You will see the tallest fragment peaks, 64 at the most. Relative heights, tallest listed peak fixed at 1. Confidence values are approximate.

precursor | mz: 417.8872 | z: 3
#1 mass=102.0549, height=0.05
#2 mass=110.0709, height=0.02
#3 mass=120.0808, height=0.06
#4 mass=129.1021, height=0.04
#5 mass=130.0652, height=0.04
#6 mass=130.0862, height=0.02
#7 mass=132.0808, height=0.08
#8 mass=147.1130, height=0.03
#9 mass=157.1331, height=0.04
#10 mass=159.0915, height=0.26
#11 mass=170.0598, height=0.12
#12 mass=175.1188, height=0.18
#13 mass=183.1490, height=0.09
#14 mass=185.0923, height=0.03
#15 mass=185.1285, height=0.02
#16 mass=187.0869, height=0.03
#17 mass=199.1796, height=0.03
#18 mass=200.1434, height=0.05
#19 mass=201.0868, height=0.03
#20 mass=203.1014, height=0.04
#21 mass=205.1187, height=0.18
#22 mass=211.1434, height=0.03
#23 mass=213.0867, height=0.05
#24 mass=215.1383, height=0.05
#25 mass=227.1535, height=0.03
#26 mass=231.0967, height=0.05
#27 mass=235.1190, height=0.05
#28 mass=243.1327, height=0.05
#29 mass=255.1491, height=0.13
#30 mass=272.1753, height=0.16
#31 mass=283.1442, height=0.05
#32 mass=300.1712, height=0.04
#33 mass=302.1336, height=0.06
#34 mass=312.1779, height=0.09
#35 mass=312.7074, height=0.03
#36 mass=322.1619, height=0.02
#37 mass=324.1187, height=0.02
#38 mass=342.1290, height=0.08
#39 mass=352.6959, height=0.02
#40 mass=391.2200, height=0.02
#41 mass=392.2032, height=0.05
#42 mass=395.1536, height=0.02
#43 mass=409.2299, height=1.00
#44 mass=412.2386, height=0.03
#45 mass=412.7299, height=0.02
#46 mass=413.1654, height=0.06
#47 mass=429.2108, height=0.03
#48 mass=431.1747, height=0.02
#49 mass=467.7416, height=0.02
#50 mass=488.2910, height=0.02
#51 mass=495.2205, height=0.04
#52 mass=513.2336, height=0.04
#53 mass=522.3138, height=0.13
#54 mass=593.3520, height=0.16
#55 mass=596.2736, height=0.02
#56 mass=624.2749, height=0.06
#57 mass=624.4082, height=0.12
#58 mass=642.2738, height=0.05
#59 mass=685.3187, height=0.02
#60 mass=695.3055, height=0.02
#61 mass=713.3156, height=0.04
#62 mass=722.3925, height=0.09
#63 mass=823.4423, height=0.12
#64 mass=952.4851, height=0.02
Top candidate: WLETEALPHR
Probability: 99%
Chemical formula: C57H86N16O16; Monoisotopic mass: 1250.6408 Da; Bond coverage: 8 of 9; Observed mass: 1250.640 Da; Cleavage: one end was not made by the enzyme; Order not shown by the fragments: W1-L2
Matched peaks:
#1 mass=102.0549, height=0.05 = Imm-E
#2 mass=110.0709, height=0.02 = Imm-H
#3 mass=120.0808, height=0.06 = ?
#4 mass=129.1021, height=0.04 = ?
#5 mass=130.0652, height=0.04 = ?
#6 mass=130.0862, height=0.02 = ?
#7 mass=132.0808, height=0.08 = ?
#8 mass=147.1130, height=0.03 = ?
#9 mass=157.1331, height=0.04 = int. AL-CO
#10 mass=159.0915, height=0.26 = Imm-W
#11 mass=170.0598, height=0.12 = ?
#12 mass=175.1188, height=0.18 = y1
#13 mass=183.1490, height=0.09 = int. LP-CO
#14 mass=185.0923, height=0.03 = ?
#15 mass=185.1285, height=0.02 = int. AL
#16 mass=187.0869, height=0.03 = ?
#17 mass=199.1796, height=0.03 = ?
#18 mass=200.1434, height=0.05 = ?
#19 mass=201.0868, height=0.03 = int. EA
#20 mass=203.1014, height=0.04 = int. ET-CO
#21 mass=205.1187, height=0.18 = y3²⁺
#22 mass=211.1434, height=0.03 = int. LP
#23 mass=213.0867, height=0.05 = int. ET-H2O
#24 mass=215.1383, height=0.05 = int. LE-CO
#25 mass=227.1535, height=0.03 = ?
#26 mass=231.0967, height=0.05 = int. ET
#27 mass=235.1190, height=0.05 = int. PH
#28 mass=243.1327, height=0.05 = int. LE
#29 mass=255.1491, height=0.13 = ?
#30 mass=272.1753, height=0.16 = a2
#31 mass=283.1442, height=0.05 = ?
#32 mass=300.1712, height=0.04 = b2
#33 mass=302.1336, height=0.06 = int. TEA
#34 mass=312.1779, height=0.09 = y2
#35 mass=312.7074, height=0.03 = ?
#36 mass=322.1619, height=0.02 = ?
#37 mass=324.1187, height=0.02 = ?
#38 mass=342.1290, height=0.08 = ?
#39 mass=352.6959, height=0.02 = y6-H2O²⁺
#40 mass=391.2200, height=0.02 = y3-H2O
#41 mass=392.2032, height=0.05 = y3-NH3
#42 mass=395.1536, height=0.02 = ?
#43 mass=409.2299, height=1.00 = y3
#44 mass=412.2386, height=0.03 = ?
#45 mass=412.7299, height=0.02 = ?
#46 mass=413.1654, height=0.06 = ?
#47 mass=429.2108, height=0.03 = b3
#48 mass=431.1747, height=0.02 = int. ETEA
#49 mass=467.7416, height=0.02 = y8-H2O²⁺
#50 mass=488.2910, height=0.02 = ?
#51 mass=495.2205, height=0.04 = ?
#52 mass=513.2336, height=0.04 = ?
#53 mass=522.3138, height=0.13 = y4
#54 mass=593.3520, height=0.16 = y5
#55 mass=596.2736, height=0.02 = ?
#56 mass=624.2749, height=0.06 = ?
#57 mass=624.4082, height=0.12 = ?
#58 mass=642.2738, height=0.05 = ?
#59 mass=685.3187, height=0.02 = ?
#60 mass=695.3055, height=0.02 = ?
#61 mass=713.3156, height=0.04 = ?
#62 mass=722.3925, height=0.09 = y6
#63 mass=823.4423, height=0.12 = y7
#64 mass=952.4851, height=0.02 = y8

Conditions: The sample: run type: standard; material: synthetic tryptic peptide pool. Data were collected with HCD fragmentation on Orbitrap Fusion ETD. Material: synthetic peptides.